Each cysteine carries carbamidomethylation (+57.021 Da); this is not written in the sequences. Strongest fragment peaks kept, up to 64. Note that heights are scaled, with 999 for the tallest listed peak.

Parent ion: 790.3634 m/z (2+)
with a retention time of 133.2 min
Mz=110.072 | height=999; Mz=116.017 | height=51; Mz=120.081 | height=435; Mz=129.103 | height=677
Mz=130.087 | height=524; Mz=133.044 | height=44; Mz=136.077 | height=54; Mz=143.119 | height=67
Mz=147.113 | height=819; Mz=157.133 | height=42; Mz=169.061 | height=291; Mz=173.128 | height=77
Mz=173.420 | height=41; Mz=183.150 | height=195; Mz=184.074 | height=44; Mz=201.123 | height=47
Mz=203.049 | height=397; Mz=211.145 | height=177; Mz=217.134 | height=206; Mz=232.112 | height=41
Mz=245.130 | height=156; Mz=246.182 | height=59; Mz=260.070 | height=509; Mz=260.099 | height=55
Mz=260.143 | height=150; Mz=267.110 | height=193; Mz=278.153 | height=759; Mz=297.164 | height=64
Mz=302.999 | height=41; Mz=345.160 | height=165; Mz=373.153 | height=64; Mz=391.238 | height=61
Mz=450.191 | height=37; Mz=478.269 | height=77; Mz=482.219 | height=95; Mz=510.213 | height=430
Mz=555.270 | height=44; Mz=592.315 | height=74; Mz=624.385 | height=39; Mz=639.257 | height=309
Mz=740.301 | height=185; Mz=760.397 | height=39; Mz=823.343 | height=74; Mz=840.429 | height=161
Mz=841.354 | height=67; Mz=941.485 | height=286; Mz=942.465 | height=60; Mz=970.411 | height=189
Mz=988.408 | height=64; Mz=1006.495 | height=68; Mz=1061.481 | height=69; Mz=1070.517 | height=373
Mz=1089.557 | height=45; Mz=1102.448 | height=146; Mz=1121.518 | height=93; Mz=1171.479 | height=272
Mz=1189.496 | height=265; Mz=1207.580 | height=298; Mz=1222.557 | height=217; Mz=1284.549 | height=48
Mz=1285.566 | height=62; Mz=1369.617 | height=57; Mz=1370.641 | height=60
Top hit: (ac)-CGIHETTFNSIMK
Est. probability: 90%
Elemental formula: C67H106N18O22S2
Precursor error: -3.0 ppm
Bond coverage: 12 of 12
Observed mass: 1578.712 Da
Residues whose order the peaks leave open: none
Fragment assignments:
110.07  immonium H
120.08  immonium F
129.10  y1-H2O
130.09  y1-NH3
133.04  immonium C(cam)
147.11  y1
173.13  int(SI-CO)
201.12  int(SI)
203.05  b1
245.13  int(IM)
260.07  b2
260.14  y2-H2O
267.11  int(HE)
278.15  y2
345.16  a3
373.15  b3
391.24  y3
478.27  y4
482.22  a4
510.21  b4
592.32  y5
639.26  b5
740.30  b6
823.34  b7-H2O
840.43  y7
841.35  b7
941.49  y8
970.41  b8-H2O
1070.52  y9
1171.48  b10-H2O
1189.50  b10
1207.58  y10
1285.57  b11-NH3

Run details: The analysed material came from Homo sapiens. Peptides were fragmented with HCD.